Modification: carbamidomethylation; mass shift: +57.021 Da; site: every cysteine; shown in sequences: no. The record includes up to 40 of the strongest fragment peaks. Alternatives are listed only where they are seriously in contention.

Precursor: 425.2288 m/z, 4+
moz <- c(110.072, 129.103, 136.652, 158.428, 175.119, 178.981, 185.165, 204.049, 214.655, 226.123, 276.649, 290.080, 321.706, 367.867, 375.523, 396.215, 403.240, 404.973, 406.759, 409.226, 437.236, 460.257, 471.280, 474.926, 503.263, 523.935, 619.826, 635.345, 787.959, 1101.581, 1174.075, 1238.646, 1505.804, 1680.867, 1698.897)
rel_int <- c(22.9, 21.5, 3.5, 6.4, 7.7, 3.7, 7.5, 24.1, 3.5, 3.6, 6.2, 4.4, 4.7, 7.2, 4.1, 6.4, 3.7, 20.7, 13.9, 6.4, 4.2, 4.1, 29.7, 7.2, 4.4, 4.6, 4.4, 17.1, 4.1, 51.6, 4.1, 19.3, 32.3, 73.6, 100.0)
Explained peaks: 110.07 immonium H, 175.12 y1, 321.71 y5++, 367.87 y9+++, 406.76 y7++, 437.24 y11+++, 460.26 b4, 471.28 y8++, 474.93 y12+++, 523.94 y13+++, 619.83 y10++, 1101.58 y9, 1238.65 y10, 1505.80 y13-CH4SO
Best candidate: KM[Oxidation]LAHCEAVTPIRR
Chance of being right: 99%
Chemical formula: C71H124N24O20S2; Calculated mass: 1696.8865 Da; Share of listed intensity explained: 39%; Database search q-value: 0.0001; Protein's organism: Escherichia coli; Observed mass: 1696.886 Da

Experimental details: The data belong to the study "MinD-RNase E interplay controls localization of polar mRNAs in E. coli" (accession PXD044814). Source species: Escherichia coli. The sample: strain: chi1488 (minicell-producing); material: minicells (cell poles); extract: anti-GFP pull-down of MS2-GFP-bound RNA, on-bead tryptic digest. Proteolysis was carried out with trypsin. Measurements were performed with Q Exactive Plus as the instrument. Note that fragments of known charge are reported as if singly charged.